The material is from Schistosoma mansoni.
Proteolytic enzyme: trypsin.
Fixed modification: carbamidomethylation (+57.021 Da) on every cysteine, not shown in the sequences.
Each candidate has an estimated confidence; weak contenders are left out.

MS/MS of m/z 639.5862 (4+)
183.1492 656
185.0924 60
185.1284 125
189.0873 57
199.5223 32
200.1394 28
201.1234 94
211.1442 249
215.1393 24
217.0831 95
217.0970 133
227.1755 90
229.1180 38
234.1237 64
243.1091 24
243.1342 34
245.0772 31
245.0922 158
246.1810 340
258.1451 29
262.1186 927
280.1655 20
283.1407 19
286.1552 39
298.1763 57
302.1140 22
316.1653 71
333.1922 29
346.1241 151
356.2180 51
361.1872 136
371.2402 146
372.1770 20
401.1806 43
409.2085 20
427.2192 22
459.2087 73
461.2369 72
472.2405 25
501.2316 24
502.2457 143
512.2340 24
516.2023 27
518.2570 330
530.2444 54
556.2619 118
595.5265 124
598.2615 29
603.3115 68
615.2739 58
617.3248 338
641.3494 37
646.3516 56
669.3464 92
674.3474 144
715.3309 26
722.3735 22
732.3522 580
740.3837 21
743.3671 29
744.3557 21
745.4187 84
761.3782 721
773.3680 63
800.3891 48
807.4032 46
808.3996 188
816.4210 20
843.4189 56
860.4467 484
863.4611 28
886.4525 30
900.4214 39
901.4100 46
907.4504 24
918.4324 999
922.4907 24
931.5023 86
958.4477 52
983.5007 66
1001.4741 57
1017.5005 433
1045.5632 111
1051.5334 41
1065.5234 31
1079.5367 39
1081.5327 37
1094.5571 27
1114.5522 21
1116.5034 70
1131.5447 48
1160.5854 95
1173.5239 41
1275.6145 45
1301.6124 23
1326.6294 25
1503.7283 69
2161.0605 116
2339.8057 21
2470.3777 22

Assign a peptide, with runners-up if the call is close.
- ALPLSEELAKDIDDGKVSANQDVK: very strong, 99%

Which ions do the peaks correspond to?
246.1810 is y2 +VK, 603.3115 is y5 +NQD, 674.3474 is y6 +A, 761.3782 is y7 +S, 860.4467 is y8 +V, 1045.5632 is y10 +GK, 1160.5854 is y11 +D, 1275.6145 is y12 +D, 1503.7283 is y14 +DI, 816.4210 is y15^2+ +K, 2161.0605 is y20, 185.1284 is b2 +AL, 740.3837 is b7, 472.2405 is y4-17, 743.3671 is y7-18, 744.3557 is y7-17, 843.4189 is y8-17, 807.4032 is y15-18^2+, 722.3735 is b7-18, 258.1451 is int VSA, 280.1655 is int PLS-18, 298.1763 is int PLS, 346.1241 is int SEE, 372.1770 is int EEL, 401.1806 is int SANQ, 427.2192 is int PLSE, 459.2087 is int LSEE, 556.2619 is int PLSEE, 669.3464 is int PLSEEL